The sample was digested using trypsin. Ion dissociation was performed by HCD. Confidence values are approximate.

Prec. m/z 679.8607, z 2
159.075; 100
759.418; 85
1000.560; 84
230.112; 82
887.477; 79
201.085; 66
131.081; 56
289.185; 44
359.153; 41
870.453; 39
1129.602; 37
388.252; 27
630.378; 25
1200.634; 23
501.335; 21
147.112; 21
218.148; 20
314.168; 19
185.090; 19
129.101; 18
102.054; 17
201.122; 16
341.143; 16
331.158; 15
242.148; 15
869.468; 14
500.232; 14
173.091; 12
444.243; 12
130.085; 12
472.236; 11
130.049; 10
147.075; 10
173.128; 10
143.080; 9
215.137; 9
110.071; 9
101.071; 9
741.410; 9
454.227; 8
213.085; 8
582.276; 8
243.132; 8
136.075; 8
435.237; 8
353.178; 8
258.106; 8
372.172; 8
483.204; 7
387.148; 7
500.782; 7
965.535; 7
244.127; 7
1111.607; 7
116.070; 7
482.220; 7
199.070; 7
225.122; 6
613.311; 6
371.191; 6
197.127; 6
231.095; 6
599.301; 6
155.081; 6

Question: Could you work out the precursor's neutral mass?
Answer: First m/z − 1.00728, then × 2: 1357.707 Da.

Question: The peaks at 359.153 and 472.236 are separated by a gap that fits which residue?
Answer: The step is 113.083; leucine or isoleucine (L/I) has residue mass 113.084 and matches it.

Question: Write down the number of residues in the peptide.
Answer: The peptide has 13 residues.

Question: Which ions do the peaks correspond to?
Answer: 147.112: y1; 218.148: y2; 289.185: y3; 388.252: y4; 501.335: y5; 630.378: y6; 759.418: y7; 887.477: y8; 444.243: y8 2+; 1000.560: y9; 500.782: y9 2+; 1129.602: y10; 1200.634: y11; 159.075: b2; 230.112: b3; 359.153: b4; 472.236: b5; 129.101: y1-H2O; 130.085: y1-NH3; 201.122: y2-NH3; 741.410: y7-H2O; 869.468: y8-H2O; 870.453: y8-NH3; 435.237: y8-H2O 2+; 341.143: b4-H2O; 454.227: b5-H2O; 131.081: a2; 331.158: a4; 143.080: internal AA; 173.091: internal AE-CO; 201.085: internal AE; 215.137: internal EL-CO; 225.122: internal EL-H2O; 242.148: internal LQ; 243.132: internal EL; 258.106: internal QE; 314.168: internal AEL; 353.178: internal ELQ-H2O; 371.191: internal ELQ; 372.172: internal EEL; 387.148: internal QEE; 500.232: internal ELQE; 101.071: Imm-Q; 102.054: Imm-E

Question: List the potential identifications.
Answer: SAAELQEELVAAK
Posterior probability: 0.99

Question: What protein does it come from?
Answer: Large ribosomal subunit protein uL29 (rpmC, A0ABX6JFJ2), residues 14 to 26.

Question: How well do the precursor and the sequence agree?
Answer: m/z (calc) = 679.8617; error = -1.5 ppm.

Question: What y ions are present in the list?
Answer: y1, y2, y3, y4, y5, y6, y7, y8, y9, y10 and y11.